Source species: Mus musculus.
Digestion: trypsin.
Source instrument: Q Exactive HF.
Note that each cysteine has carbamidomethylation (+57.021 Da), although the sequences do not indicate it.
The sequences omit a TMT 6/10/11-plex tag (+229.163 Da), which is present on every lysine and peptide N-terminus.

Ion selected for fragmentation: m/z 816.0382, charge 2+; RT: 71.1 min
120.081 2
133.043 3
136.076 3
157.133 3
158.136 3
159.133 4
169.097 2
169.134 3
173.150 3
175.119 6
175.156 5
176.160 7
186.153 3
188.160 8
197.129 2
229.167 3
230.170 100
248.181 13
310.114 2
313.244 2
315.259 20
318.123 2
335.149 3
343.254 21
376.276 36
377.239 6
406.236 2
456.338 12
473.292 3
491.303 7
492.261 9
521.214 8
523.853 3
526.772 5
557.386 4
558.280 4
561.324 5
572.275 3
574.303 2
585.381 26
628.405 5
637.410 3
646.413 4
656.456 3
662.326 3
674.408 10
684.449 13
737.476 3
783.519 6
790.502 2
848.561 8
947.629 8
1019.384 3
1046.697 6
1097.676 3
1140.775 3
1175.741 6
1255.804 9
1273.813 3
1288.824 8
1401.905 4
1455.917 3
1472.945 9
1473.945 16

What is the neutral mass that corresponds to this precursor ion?
That works out to 1630.062 Da: (m/z − 1.00728) × 2.

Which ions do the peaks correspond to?
ion	m/z
y1	376.276
y2	491.303
y3	848.561
y4	947.629
y5	1046.697
y5^2+	523.853
y6	1175.741
y7	1288.824
b1	343.254
b2	456.338
b3	585.381
b4	684.449
b5	783.519
b6	1140.775
b7	1255.804
b7^2+	628.405
y2-H2O	473.292
a1	315.259
a3	557.386
a4	656.456
intact tag	230.170

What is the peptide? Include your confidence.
{"ILEVVKDK": "99%"}